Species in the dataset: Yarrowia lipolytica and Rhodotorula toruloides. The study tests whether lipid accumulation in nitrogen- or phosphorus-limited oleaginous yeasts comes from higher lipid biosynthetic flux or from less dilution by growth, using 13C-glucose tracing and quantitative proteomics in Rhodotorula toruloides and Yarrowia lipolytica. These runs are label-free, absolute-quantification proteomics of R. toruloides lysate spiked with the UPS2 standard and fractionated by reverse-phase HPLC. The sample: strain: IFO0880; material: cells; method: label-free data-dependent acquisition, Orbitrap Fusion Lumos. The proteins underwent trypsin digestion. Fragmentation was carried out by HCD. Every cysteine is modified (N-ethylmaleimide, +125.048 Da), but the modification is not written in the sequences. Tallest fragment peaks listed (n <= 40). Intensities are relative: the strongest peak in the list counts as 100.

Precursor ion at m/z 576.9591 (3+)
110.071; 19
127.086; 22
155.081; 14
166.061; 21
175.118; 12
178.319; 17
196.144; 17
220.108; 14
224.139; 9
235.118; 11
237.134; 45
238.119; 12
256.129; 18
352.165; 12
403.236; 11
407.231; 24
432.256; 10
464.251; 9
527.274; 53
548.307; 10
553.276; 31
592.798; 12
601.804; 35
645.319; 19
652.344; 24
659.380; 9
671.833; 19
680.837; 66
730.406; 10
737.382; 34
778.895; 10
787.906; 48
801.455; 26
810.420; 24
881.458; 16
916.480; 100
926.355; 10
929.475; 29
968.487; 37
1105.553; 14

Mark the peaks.
Imm-H (110.071) | a2 (127.086) | b2 (155.081) | y1 (175.118) | internal PH (235.118) | b3-H2O (238.119) | b3 (256.129) | y4 (432.256) | b6 (527.274) | y11^2 (553.276) | y12-H2O^2 (592.798) | y12^2 (601.804) | y13^2 (645.319) | y6 (652.344) | y14-H2O^2 (671.833) | y14^2 (680.837) | y15^2 (737.382) | y16-H2O^2 (778.895) | y16^2 (787.906) | y8 (810.420) | y9 (881.458) | y10 (968.487) | y11 (1105.553)

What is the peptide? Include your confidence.
1. GPTLASPHSASAGYGTVR (confidence 99%)